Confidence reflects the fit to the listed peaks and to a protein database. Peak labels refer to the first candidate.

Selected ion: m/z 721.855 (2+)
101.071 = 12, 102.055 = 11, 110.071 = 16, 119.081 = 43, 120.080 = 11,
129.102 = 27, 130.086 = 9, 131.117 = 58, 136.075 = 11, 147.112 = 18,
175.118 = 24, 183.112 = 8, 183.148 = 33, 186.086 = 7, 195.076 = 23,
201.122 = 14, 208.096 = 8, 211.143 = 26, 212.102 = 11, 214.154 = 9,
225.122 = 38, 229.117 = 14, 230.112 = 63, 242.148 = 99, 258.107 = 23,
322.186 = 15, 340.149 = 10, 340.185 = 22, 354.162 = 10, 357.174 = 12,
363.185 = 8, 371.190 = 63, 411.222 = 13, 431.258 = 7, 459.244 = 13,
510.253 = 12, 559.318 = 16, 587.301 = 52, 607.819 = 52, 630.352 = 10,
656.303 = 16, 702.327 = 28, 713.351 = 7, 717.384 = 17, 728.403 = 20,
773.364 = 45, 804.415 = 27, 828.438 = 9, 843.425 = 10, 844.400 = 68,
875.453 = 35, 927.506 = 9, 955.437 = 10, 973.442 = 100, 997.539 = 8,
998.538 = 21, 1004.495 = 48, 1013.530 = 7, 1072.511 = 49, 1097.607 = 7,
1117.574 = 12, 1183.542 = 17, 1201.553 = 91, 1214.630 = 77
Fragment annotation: 973.442 y8, 242.148 b2, 1201.553 y10, 844.400 y7, 371.190 b3, 587.301 y4, 1072.511 y9, 773.364 y6, 225.122 b2-NH3, 702.327 y5, 175.118 y1, 258.107 internal-QE, 1183.542 y10-H2O, 110.071 imm H, 656.303 y11-H2O^2, 322.186 y2, 201.122 internal-EV-CO, 229.117 internal-EV, 459.244 y3, 357.174 internal-QEV, 101.071 imm Q, 120.080 imm F, 102.055 imm E, 955.437 y8-H2O, 354.162 b3-NH3, 214.154 a2
Top candidate: LQEVEAADQHFR
Probability correct: 0.99
Molecular formula: C62H95N19O21
Bonds covered: 10 of 11
Organism: Sparus aurata
Precursor neutral mass: 1441.695 Da
Residues the ladder does not order: L1-Q2
Likely co-fragmented peptide: TQPLEASSAGAGNLK/2 at m/z 722.38, with 147.112 y1, 230.112 b2, 431.258 y4, 559.318 y6, 630.352 y7, 717.384 y8, 804.415 y9, 875.453 y10, 1004.495 y11, 1117.574 y12, 1214.630 y13

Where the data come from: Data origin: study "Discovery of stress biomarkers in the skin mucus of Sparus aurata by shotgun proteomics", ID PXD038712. Sample organism: Sparus aurata. The sample: material: skin mucus; treatment: hypoxia. Digestion of the proteins employed trypsin. MS instrument: Q Exactive.